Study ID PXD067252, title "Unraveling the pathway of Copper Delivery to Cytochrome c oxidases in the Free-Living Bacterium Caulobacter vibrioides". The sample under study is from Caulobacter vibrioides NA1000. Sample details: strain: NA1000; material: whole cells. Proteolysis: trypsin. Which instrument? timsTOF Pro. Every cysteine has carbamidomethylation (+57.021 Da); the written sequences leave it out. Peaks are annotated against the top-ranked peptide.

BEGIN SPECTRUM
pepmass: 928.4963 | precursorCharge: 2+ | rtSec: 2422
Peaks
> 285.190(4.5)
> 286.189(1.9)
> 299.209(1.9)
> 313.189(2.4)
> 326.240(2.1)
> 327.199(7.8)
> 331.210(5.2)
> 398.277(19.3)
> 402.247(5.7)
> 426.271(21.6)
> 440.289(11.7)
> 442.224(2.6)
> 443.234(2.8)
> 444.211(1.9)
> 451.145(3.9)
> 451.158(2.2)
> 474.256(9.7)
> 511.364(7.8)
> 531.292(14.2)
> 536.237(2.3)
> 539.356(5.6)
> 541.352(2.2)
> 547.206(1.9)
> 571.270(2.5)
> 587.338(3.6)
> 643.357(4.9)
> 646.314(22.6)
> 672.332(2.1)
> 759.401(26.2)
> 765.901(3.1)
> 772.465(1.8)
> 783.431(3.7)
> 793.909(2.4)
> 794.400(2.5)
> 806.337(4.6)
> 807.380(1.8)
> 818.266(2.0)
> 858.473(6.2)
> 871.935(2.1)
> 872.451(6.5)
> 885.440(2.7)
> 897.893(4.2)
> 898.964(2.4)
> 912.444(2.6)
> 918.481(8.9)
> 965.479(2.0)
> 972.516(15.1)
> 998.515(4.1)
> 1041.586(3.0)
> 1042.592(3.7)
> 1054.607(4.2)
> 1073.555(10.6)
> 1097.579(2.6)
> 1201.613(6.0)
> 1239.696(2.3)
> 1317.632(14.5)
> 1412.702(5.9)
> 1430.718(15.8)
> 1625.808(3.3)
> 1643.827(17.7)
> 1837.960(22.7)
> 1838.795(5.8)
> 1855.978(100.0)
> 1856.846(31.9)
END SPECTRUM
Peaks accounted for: y3 +GVR 331.210 | y4 +A 402.247 | y5 +E 531.292 | y6 +D 646.314 | y7 +L 759.401 | y8 +V 858.473 | y9 +N 972.516 | y10 +T 1073.555 | y12 +DQ(+0.98) 1317.632 | y13 +L 1430.718 | y15++ +GV 793.909 | y16 +G 1643.827 | y17++ +V 871.935 | b4 327.199 | b5 +V 426.271 | b6 +L 539.356 | b8 +DQ(+0.98) 783.431 | b10 +TN 998.515 | b11 +V 1097.579 | y13-H2O 1412.702 | y16-H2O 1625.808 | a4 299.209 | a5 398.277 | a6 511.364 | precursor 1855.978 | VGGV internal 313.189 | Q(+0.98)TNV internal 444.211
Match: IVGGVLDQ(+0.98)TNVLDEAGVR (low, 60%)
Neutral mass: 1854.978 Da